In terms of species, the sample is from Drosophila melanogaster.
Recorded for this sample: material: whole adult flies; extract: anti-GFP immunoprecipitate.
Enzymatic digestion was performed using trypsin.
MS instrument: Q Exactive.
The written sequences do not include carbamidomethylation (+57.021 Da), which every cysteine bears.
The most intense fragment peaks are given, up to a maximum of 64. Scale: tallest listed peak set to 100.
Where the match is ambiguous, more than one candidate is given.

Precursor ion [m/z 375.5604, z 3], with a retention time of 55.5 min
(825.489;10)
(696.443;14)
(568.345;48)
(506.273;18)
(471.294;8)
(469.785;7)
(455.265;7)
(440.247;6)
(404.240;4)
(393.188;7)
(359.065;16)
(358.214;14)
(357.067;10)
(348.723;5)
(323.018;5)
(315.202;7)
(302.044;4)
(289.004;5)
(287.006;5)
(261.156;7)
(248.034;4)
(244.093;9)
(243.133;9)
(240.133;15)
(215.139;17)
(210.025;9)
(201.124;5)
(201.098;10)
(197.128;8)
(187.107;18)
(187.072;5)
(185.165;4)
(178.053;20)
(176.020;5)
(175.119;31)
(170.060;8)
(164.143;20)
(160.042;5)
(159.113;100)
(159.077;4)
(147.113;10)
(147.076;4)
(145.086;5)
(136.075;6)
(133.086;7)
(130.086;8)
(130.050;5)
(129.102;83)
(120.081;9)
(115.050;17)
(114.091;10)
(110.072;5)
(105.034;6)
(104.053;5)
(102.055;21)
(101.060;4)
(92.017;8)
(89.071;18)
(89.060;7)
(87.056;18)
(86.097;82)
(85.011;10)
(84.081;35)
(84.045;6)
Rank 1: SVIEKPPIGGK (confidence 99%)
Modified residues: none
Molecular formula: C51H89N13O15
Mass error: -0.7 ppm
Explained intensity: 52%
Cleavages seen: 7 of 10
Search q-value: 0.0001
From protein: Mediator of RNA polymerase II transcription subunit 19 (MED19, Q9VVL6)
Neutral mass: 1123.659 Da
Fragment matches: [(84.045, "immonium E-H2O"), (84.081, "immonium K-NH3"), (86.097, "immonium L/I"), (102.055, "immonium E"), (129.102, "y1-H2O+"), (130.086, "y1-NH3+"), (147.113, "y1+"), (159.113, "a2+"), (187.107, "b2+"), (261.156, "y3+"), (348.723, "y7++"), (404.240, "y8-H2O++"), (469.785, "y9++"), (471.294, "y5+"), (568.345, "y6+"), (696.443, "y7+"), (825.489, "y8+")]